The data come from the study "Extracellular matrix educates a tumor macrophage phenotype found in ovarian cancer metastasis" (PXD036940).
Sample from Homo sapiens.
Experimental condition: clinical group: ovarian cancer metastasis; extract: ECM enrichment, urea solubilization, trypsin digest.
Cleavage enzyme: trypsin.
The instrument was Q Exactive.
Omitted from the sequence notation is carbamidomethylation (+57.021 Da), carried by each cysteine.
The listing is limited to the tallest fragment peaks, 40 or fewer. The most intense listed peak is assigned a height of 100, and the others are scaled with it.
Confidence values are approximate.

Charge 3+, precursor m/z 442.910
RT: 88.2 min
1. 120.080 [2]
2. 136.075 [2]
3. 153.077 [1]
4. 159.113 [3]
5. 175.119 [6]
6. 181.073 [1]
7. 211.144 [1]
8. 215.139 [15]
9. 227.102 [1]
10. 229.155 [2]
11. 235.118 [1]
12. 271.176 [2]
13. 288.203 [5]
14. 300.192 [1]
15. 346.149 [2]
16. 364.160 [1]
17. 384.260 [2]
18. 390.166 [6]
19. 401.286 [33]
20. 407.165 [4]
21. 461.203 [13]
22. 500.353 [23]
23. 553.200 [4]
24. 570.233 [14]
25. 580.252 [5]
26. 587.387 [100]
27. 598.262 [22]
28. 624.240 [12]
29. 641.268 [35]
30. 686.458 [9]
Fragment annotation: immonium Y 136.075, a1+ 153.077, y1+ 175.119, b1+ 181.073, internal PE 227.102, y2-NH3+ 271.176, y2+ 288.203, internal SVL 300.192, y3-NH3+ 384.260, internal PEY 390.166, y3+ 401.286, b3+ 407.165, internal PEYA 461.203, y4+ 500.353, b4+ 570.233, y5+ 587.387, b5+ 641.268, y6+ 686.458
Putative peptide: (carb)-HPEYAVSVLLR
Confidence: likely
Alternative assignments: -
Neutral mass: 1325.708 Da